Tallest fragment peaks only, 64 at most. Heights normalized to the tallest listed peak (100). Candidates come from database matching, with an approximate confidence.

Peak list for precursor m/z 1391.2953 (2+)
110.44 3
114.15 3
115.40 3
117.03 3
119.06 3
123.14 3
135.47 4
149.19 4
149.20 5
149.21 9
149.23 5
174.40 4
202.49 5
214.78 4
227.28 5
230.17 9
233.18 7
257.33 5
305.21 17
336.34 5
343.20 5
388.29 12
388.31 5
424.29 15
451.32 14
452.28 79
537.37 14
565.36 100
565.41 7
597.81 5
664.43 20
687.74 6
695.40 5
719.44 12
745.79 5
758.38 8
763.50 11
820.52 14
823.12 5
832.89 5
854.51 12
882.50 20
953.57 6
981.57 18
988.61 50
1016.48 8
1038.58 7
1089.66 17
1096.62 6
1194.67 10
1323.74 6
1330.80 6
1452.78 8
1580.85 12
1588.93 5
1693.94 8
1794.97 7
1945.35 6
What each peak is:
  451.32 y1
  664.43 y3
  763.50 y4
  820.52 y5
  988.61 y7
  1089.66 y8
  1330.80 y11
  452.28 b1
  565.36 b2
  719.44 b4
  882.50 b5
  981.57 b6
  1038.58 b7
  1194.67 b9
  424.29 a1
  537.37 a2
  854.51 a5
  343.20 internal-GAIT
  305.21 intact tag
Peptide call: [TMTpro]-FLPGYVGGVQEGAITPAGVVNK[TMTpro], probability 99%
Elemental formula: C116[13C]14H207N27[15N]4O35
Calculated monoisotopic mass: 2780.5722 Da
Precursor mass error: +1.4 ppm
Share of listed intensity explained: 66%
Bond coverage: 14 of 21
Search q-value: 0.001
Protein match: 7-dehydrocholesterol reductase (Dhcr7, O88455)
Protein positions: 117-138
Measured neutral mass: 2780.576 Da
Stretches of unproven order: P3-G4, G8-V9, Q10-E11, G12-I14, P16-A17, V20-N21

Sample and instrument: The material is from Mus musculus. Recorded for this sample: strain: C57BL/6J; genotype: wild type; mixed in run: ages 6, 15, 24 and 30 months. Protein cleavage by trypsin. Instrument | Orbitrap Fusion Lumos.